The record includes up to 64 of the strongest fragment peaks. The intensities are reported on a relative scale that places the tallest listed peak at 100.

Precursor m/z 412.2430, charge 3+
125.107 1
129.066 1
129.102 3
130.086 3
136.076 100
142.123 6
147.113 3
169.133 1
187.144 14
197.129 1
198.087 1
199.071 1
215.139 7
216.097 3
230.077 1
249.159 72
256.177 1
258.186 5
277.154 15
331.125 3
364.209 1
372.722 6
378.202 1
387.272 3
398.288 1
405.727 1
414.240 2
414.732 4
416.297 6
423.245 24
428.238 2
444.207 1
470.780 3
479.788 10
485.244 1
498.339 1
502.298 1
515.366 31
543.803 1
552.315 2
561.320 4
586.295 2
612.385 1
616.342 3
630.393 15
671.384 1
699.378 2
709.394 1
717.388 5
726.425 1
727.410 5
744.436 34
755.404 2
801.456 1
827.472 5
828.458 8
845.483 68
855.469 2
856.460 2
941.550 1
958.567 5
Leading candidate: LYITNDVRLK, 0.99
Mods: none
Elemental formula: C56H95N15O16
Monoisotopic mass: 1233.7081 Da
Explained intensity: 92%
Backbone bonds with an ion: 8 of 9
Protein match: Dedicator of cytokinesis protein 1 isoform X1 (LOC113495489, A0A7E5VP45)
Residues whose order the peaks leave open: R8-L9
Explained peaks:
147.113  y1 +K
416.297  y3 +RL
515.366  y4 +V
258.186  y4^2
630.393  y5 +D
744.436  y6 +N
372.722  y6^2
845.483  y7 +T
423.245  y7^2
958.567  y8 +I
479.788  y8^2
561.320  y9^2 +Y
277.154  b2 +LY
129.102  y1-H2O
130.086  y1-NH3
398.288  y3-H2O
498.339  y4-NH3
612.385  y5-H2O
726.425  y6-H2O
727.410  y6-NH3
364.209  y6-NH3^2
827.472  y7-H2O
828.458  y7-NH3
414.240  y7-H2O^2
414.732  y7-NH3^2
470.780  y8-H2O^2
552.315  y9-H2O^2
249.159  a2
187.144  internal-IT-CO
197.129  internal-IT-H2O
198.087  internal-TN-H2O
215.139  internal-IT
216.097  internal-TN
230.077  internal-ND
256.177  internal-VR
331.125  internal-TND
378.202  internal-YIT
444.207  internal-ITND
485.244  internal-NDVR
136.076  Y immonium

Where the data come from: The sample under study is from Trichoplusia ni. Conditions of this sample: strain: High Five cells; material: purified recombinant human UBR4/KCMF1/CALM1 complex with copurified insect proteins; extract: HisTrap affinity and size-exclusion purification. Digestion was done with trypsin. Spectra were recorded on Orbitrap Exploris 480 using HCD fragmentation.